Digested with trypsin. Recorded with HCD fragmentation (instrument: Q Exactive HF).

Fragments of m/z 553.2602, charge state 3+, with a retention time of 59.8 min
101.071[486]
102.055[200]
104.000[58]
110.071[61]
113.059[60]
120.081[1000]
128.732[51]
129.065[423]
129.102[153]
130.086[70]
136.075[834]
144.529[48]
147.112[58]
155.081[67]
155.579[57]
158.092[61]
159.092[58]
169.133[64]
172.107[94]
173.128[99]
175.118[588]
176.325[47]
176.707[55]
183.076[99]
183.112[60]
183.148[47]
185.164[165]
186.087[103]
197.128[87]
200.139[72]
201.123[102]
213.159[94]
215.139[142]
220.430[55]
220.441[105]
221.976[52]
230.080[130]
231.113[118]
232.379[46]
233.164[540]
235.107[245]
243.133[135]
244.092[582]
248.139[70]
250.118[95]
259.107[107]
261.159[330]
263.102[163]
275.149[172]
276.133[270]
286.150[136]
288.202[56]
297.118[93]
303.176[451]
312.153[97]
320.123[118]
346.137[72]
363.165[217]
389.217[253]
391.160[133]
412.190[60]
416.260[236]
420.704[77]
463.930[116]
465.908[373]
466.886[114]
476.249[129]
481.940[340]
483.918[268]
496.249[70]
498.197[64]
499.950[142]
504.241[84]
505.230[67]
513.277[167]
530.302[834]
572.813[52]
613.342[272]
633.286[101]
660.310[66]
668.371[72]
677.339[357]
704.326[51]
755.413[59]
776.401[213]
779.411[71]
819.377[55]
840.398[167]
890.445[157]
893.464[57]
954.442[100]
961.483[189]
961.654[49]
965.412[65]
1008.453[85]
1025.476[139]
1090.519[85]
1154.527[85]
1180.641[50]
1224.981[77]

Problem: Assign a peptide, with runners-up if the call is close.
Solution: AGDFLEANYM[Oxidation]NLQR, 0.99

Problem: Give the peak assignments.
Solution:
101.071: a(2)
102.055: imm(E)
120.081: imm(F)
129.065: b(2)
136.075: imm(Y)
158.092: y(1)-NH3
175.118: y(1)
186.087: int AN
215.139: int LE-CO
233.164: int FL-CO
235.107: int DF-CO
243.133: int LE
244.092: b(3)
261.159: int FL
263.102: int DF
286.150: y(2)-NH3
303.176: y(2)
320.123: int GDF
363.165: a(4)
391.160: b(4)
412.190: y(6)-NH3^2
416.260: y(3)
420.704: y(6)^2
476.249: a(5)
504.241: b(5)
505.230: int DFLE
513.277: y(4)-NH3
530.302: y(4)
613.342: y(5)-CH4SO
633.286: b(6)
660.310: y(5)-NH3
677.339: y(5)
704.326: b(7)
776.401: y(6)-CH4SO
840.398: y(6)
890.445: y(7)-CH4SO
954.442: y(7)
961.483: y(8)-CH4SO
1008.453: y(8)-NH3
1025.476: y(8)
1090.519: y(9)-CH4SO
1154.527: y(9)

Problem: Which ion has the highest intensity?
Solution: For m/z 120.081, the assignment is imm(F): the immonium ion of phenylalanine.

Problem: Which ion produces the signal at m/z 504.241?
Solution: m/z 504.241 is due to b(5), that is, the first 5 residues (AGDFL), charge 1+.

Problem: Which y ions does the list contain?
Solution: y1, y2, y3, y4, y5, y6, y7, y8 and y9.